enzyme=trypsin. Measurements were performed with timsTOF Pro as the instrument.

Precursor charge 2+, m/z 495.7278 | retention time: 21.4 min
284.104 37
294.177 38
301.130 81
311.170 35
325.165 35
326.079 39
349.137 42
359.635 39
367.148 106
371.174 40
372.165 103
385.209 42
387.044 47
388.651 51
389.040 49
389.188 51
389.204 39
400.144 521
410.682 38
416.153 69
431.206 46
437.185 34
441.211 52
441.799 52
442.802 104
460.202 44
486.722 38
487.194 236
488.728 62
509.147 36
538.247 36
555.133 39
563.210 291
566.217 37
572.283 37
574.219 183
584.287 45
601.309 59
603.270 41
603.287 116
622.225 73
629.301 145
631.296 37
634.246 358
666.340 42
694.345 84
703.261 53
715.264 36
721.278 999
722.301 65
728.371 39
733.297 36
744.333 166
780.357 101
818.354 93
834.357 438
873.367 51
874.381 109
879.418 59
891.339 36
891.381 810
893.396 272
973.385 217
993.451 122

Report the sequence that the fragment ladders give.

The 2+ precursor at m/z 495.7278 corresponds to a neutral mass of 989.441 Da.

From a start of water plus a proton (19.018), the y ions read from the C-terminal end:
y ion 400.144: +381.126 = a gap of unknown composition
y ion 563.210: +163.066 = Y
y ion 634.246: +71.036 = A
y ion 721.278: +87.032 = S
y ion 834.357: +113.079 = L/I
y ion 891.381: +57.024 = G
The gap from the last y ion to the whole peptide (MH+) is 99.07, which corresponds to V

These singly charged ions give only part of the sequence: VGLSAY[381.126]. Each L may be isoleucine.

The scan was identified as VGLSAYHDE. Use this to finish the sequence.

Gap 381.126 -> HDE (381.128)
Total: 989.445 Da calculated, 989.441 Da from the precursor.

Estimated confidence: firm
Peak annotations: {"721.278": "y6", "891.381": "y8", "400.144": "y3", "834.357": "y7", "634.246": "y5", "563.210": "y4", "487.194": "internal AYHD", "372.165": "internal AYH", "301.130": "internal YH", "416.153": "internal YHD", "703.261": "y6-H2O", "873.367": "y8-H2O", "728.371": "b7", "486.722": "prec-H2O 2+", "437.185": "y8-H2O 2+"}